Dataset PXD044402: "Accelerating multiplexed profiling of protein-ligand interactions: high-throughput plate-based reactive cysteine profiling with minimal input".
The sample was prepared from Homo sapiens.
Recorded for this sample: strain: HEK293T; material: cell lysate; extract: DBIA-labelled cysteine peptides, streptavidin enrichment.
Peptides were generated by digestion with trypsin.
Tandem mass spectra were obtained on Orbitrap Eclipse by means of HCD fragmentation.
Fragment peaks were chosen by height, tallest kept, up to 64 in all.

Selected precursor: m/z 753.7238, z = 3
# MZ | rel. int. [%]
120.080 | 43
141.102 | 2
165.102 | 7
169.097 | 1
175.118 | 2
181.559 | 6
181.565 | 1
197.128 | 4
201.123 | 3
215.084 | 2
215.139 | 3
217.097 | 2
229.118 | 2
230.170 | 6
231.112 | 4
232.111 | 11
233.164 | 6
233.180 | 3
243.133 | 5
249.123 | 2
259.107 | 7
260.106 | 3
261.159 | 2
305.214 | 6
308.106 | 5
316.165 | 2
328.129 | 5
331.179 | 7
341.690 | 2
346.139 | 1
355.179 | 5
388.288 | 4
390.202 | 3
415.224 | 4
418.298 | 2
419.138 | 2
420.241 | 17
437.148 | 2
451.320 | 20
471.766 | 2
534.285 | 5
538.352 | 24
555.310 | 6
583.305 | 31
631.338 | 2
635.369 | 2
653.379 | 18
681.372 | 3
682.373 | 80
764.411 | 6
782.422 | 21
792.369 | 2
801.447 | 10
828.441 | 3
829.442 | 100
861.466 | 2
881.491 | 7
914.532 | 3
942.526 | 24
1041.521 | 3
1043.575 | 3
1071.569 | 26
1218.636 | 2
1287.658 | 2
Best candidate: (tmtpro)-DYVFIEFC(cam)VEDSK(tmtpro)
Reliability: 99%
PTMs: a TMTpro tag on the N-terminus, carbamidomethylation on C8 and a TMTpro tag on K13
Calculated mass: 2258.1426 Da
Precursor error: +3.1 ppm
Share of listed intensity explained: 83%
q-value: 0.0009
Protein: Prostaglandin E synthase 3 (PTGES3, Q15185)
Peaks accounted for: 451.32 is y1 +K(tmtpro), 538.35 is y2 +S, 653.38 is y3 +D, 782.42 is y4 +E, 881.49 is y5 +V, 1041.52 is y6 +C(cam), 420.24 is b1 +(tmtpro)-D, 583.31 is b2 +Y, 682.37 is b3 +V, 829.44 is b4 +F, 942.53 is b5 +I, 1071.57 is b6 +E, 1218.64 is b7 +F, 635.37 is y3-H2O, 764.41 is y4-H2O, 555.31 is a2, 801.45 is a4, 914.53 is a5, 1043.58 is a6, 201.12 is internal VE-CO, 215.14 is internal IE-CO, 229.12 is internal VE, 232.11 is internal C(cam)V-CO, 233.16 is internal FI-CO, 243.13 is internal IE, 260.11 is internal C(cam)V, 261.16 is internal FI, 308.11 is internal FC(cam), 390.20 is internal FIE, 419.14 is internal EFC(cam)-H2O, 437.15 is internal EFC(cam), 120.08 is immonium F, 305.21 is whole tag